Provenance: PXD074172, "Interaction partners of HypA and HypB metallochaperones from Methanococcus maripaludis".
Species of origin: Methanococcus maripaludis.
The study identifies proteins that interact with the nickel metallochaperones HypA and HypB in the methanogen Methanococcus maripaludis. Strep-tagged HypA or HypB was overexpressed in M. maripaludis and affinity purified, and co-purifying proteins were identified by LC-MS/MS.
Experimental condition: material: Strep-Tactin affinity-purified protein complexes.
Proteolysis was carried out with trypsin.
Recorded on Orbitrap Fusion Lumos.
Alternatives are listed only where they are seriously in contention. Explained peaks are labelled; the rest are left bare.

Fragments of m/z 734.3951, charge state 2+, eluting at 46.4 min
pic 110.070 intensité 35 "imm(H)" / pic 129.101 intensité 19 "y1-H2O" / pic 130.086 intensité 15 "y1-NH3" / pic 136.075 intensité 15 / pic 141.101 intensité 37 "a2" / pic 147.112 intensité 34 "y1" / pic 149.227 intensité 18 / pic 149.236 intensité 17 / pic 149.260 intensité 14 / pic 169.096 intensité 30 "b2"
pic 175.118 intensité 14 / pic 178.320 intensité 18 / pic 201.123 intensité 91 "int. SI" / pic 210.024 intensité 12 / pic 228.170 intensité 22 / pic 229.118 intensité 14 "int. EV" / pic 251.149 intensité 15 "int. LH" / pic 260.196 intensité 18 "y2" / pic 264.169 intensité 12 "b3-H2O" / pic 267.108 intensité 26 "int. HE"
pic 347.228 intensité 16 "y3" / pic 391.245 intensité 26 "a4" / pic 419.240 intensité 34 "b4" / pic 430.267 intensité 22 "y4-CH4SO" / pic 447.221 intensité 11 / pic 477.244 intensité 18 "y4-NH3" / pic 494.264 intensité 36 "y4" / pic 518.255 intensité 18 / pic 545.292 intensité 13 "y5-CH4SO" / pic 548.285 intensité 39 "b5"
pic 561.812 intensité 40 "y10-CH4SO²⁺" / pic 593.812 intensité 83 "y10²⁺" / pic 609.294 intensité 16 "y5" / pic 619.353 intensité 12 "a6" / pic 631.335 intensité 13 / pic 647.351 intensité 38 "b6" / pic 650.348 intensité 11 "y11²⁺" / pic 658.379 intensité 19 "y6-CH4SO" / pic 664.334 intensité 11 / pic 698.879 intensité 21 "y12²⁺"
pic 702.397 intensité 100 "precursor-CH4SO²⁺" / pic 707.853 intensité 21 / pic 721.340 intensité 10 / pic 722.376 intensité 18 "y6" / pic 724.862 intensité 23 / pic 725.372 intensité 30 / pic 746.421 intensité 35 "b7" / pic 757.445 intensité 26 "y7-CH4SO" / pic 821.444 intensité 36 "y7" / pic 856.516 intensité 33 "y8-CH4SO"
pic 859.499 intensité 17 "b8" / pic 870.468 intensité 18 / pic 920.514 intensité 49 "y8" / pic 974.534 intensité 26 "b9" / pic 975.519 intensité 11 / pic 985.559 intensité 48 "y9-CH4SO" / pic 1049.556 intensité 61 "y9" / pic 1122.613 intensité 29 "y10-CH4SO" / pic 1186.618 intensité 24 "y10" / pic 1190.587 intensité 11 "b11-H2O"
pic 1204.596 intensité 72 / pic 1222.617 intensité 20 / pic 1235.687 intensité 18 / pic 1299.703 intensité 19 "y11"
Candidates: {"APLHEVVLDM(+15.99)SIK": "99%"}
Theoretical neutral mass: 1466.7803 Da; Bonds covered: 12 of 12; From protein: Elongation factor 2 (fusA, Q6LXI2); Residues: 242-254; Organism: Methanococcus maripaludis; Measured neutral mass: 1466.776 Da; Stretches of unproven order: none